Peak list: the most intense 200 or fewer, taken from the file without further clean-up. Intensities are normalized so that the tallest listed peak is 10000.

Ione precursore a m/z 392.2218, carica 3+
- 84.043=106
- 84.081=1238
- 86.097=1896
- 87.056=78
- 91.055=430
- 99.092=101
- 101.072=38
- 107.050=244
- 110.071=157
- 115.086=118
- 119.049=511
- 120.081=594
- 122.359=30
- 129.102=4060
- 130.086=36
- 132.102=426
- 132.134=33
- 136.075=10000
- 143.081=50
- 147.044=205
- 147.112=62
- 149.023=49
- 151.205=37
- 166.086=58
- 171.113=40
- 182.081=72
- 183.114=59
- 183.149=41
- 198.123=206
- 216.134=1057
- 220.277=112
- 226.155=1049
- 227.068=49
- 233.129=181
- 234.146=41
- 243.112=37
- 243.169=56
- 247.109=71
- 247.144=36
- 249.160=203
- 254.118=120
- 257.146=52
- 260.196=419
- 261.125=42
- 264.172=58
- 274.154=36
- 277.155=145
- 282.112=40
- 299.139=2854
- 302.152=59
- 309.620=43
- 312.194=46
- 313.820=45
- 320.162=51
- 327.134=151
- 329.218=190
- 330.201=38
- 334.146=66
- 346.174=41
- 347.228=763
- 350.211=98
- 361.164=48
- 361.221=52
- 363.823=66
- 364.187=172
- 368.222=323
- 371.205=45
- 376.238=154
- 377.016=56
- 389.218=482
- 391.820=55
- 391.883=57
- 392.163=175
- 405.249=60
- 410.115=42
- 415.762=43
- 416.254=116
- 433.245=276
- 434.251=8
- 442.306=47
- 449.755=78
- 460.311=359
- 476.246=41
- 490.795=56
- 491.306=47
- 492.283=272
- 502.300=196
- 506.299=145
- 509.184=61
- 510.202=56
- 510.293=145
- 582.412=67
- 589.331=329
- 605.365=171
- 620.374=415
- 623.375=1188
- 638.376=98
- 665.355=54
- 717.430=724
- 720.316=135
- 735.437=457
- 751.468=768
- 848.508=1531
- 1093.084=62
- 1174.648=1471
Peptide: YYPKYLSKI
Posterior probability: 0.99
PTMs: none
Calculated monoisotopic mass: 1173.6434 Da
Precursor mass error: +0.1 ppm
Intensity explained: 69%
Bond coverage: 8 of 8
From protein: Motile sperm domain-containing protein 2 (MOSPD2, Q8NHP6)
Ion assignments: 136.075 (imm(Y)); 299.139 (a2); 86.097 (imm(L/I)); 1174.648 (precursor); 84.081 (imm(K-NH3)); 623.375 (y5); 216.134 (SK internal); 226.155 (PK internal); 751.468 (y6); 347.228 (y3); 717.430 (PKYLSK internal); 389.218 (YPK internal); 132.102 (y1); 260.196 (y2); 460.311 (y4); 589.331 (PKYLS internal); 492.283 (KYLS internal); 198.123 (SK-H2O internal); 249.160 (YL-CO internal); 502.300 (PKYL internal); 329.218 (y3-H2O); 233.129 (YP-CO internal); 364.187 (YLS internal); 605.365 (y5-H2O); 376.238 (y6^2); 327.134 (b2); 277.155 (YL internal); 506.299 (y8^2); 416.254 (y7-NH3^2); 405.249 (KYL internal); 243.169 (y2-NH3); 442.306 (y4-H2O); 312.194 (y5^2); 415.762 (y7-H2O^2); 261.125 (YP internal); 346.174 (YLS-H2O internal); 330.201 (y3-NH3)

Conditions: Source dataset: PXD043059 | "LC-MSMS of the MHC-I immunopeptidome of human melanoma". Organism(s): Homo sapiens. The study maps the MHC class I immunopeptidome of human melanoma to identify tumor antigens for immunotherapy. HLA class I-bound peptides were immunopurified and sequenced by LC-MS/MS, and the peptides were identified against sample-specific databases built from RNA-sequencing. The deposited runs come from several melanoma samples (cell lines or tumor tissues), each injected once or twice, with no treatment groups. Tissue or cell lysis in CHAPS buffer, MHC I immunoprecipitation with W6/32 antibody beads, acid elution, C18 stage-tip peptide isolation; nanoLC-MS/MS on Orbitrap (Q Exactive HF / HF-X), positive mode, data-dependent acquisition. The sample: extract: MHC class I immunoprecipitated peptides. Peptides analyzed as is, no protease digest.